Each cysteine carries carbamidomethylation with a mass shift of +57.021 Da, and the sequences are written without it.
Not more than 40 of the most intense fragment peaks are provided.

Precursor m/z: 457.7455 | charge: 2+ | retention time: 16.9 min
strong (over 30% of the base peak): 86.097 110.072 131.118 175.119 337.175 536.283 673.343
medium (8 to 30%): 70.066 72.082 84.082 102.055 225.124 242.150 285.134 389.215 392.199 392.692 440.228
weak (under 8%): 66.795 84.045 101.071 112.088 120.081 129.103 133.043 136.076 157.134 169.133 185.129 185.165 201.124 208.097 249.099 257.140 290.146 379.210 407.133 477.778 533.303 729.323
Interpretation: LQHFVDR (0.99)
PTMs: none; Calculated monoisotopic mass: 913.4770 Da; Error: -0.6 ppm; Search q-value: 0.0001; Source protein: Helicase domain protein (Pden_1828, A1B331); Residues: 597-603; Taxon: Paracoccus denitrificans
Peak identities: imm. V = 72.08, imm. Q-17 = 84.05, imm. L/I = 86.10, imm. Q = 101.07, imm. H = 110.07, imm. R-17 = 112.09, imm. F = 120.08, y1 = 175.12, b2-17 = 225.12, b2 = 242.15, int. HF-28 = 257.14, int. HF = 285.13, y2 = 290.15, y5^2 = 337.18, b3 = 379.21, y3 = 389.22, y6-18^2 = 392.20, y6-17^2 = 392.69, y4 = 536.28, y5 = 673.34

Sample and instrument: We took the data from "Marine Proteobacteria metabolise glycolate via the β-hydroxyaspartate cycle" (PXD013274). Derived from Paracoccus denitrificans PD1222. Sample details: strain: PD1222; material: cells; time: mid-exponential phase; extract: SDS lysate, tryptic peptides (SP3). For digestion, trypsin was used. What were the spectra measured on? Q Exactive.